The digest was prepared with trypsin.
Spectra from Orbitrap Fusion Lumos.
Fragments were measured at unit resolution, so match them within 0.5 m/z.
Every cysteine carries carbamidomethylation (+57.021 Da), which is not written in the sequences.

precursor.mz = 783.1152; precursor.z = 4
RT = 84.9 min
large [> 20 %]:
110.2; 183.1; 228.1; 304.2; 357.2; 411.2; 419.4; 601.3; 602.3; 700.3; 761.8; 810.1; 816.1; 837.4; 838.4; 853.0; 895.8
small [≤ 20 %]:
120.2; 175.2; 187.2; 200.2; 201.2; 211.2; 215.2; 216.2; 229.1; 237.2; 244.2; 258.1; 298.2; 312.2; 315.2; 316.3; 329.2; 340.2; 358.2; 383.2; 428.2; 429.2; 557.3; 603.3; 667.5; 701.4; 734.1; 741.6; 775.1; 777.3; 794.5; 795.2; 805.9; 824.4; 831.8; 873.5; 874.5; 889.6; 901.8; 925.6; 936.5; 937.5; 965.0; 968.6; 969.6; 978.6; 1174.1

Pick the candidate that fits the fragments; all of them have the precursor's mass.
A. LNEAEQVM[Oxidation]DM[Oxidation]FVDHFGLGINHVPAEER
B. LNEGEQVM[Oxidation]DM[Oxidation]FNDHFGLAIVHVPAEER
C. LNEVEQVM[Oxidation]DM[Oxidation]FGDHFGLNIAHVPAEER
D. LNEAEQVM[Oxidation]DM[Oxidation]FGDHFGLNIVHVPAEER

D, LNEAEQVM[Oxidation]DM[Oxidation]FGDHFGLNIVHVPAEER. b and y ions matched in the spectrum: 16 for A, 11 for B, 12 for C and 18 for D.

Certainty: confident, 99%
Fragment annotation: 110.2 -> imm. H; 120.2 -> imm. F; 175.2 -> y1+; 200.2 -> a2+; 228.1 -> b2+; 304.2 -> y2+; 329.2 -> a3+; 340.2 -> b3-NH3+; 357.2 -> b3+; 411.2 -> b4-NH3+; 419.4 -> y7++; 428.2 -> b4+; 557.3 -> b5+; 601.3 -> y5+; 602.3 -> y5+ isotope; 667.5 -> y12++; 700.3 -> y6+; 701.4 -> y6+ isotope; 816.1 -> y21+++ or b14-H2O++; 837.4 -> y7+; 838.4 -> y7+ isotope; 901.8 -> y23+++; 936.5 -> y8+